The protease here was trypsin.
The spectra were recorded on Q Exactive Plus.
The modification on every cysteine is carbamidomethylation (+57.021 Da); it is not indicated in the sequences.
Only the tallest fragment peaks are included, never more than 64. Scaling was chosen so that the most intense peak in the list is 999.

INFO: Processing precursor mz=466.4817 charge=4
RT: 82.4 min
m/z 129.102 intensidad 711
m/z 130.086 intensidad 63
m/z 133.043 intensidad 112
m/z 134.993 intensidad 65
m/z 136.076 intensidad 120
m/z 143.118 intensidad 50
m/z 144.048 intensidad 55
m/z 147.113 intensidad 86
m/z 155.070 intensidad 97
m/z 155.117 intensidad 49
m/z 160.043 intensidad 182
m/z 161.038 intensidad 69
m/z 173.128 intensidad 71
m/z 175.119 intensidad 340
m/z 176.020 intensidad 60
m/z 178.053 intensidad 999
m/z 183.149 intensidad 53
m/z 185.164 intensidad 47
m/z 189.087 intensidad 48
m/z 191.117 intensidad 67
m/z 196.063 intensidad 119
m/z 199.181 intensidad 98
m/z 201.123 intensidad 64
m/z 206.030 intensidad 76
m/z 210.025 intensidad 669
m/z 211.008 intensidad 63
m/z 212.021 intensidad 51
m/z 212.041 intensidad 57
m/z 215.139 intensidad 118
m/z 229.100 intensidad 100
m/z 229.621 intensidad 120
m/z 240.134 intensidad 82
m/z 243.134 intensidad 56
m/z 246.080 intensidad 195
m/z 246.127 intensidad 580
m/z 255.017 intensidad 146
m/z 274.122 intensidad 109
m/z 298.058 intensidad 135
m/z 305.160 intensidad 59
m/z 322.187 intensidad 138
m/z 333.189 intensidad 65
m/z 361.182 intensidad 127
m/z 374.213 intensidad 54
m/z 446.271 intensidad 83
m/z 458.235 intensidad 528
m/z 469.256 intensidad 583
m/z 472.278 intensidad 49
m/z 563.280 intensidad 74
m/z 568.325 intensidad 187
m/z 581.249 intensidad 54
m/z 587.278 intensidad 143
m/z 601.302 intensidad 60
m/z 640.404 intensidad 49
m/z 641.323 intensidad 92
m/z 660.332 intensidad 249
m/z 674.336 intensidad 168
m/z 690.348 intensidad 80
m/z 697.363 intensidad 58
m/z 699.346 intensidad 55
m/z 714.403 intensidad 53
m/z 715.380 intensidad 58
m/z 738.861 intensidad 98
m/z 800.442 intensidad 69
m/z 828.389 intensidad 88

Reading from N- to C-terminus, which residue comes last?
Arginine, R.

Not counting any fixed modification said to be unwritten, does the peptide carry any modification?
No, none to report.

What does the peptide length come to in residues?
Residues: 15.

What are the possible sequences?
1. CIIEKENNFKEPGER (prob. 99%)

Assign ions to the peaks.
133.043 (a1) | 175.119 (y1) | 229.621 (y4(2+)) | 246.127 (a2) | 274.122 (b2) | 361.182 (y3) | 458.235 (y4) | 587.278 (y5) | 674.336 (y11(2+)) | 697.363 (y6-H2O) | 715.380 (y6) | 738.861 (y12(2+))

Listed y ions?
y1, y3, y4, y5, y6, y11 and y12.